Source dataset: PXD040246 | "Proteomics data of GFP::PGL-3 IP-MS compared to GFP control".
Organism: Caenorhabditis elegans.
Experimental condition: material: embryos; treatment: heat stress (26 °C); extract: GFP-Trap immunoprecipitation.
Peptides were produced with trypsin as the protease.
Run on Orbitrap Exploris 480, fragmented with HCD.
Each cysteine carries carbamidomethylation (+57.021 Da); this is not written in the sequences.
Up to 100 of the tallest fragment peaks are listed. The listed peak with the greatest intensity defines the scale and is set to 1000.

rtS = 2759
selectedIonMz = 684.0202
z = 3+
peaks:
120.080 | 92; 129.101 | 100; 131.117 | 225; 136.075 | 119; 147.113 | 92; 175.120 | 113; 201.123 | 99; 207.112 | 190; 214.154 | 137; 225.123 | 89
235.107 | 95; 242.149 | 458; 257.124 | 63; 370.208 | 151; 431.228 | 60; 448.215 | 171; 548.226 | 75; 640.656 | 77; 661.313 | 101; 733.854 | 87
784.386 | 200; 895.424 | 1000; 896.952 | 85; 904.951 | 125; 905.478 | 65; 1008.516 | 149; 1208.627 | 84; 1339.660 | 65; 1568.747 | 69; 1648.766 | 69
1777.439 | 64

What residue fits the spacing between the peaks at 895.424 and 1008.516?
A gap of 113.092 fits leucine or isoleucine (L/I), residue mass 113.084.

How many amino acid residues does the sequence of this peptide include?
Peptide length = 17 residues.

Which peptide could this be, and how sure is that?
{"IQQLTEESLLPHLDEER": "99%"}

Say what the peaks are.
895.42 -> y7 | 242.15 -> b2 | 784.39 -> y13++ | 448.22 -> y7++ | 370.21 -> b3 | 1008.52 -> y8 | 214.15 -> a2 | 904.95 -> y15++ | 175.12 -> y1 | 661.31 -> y5 | 201.12 -> int SL | 225.12 -> b2-NH3 | 733.85 -> y12++ | 1208.63 -> y10 | 548.23 -> y4 | 257.12 -> int QQ

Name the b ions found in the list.
b2 and b3.

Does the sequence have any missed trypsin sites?
The peptide contains none.

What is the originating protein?
Protein kinase domain-containing protein (mtk-1, Q960A2), residues 882 to 898.

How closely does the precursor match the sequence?
Theory gives m/z 684.0199; the error is then +0.4 ppm.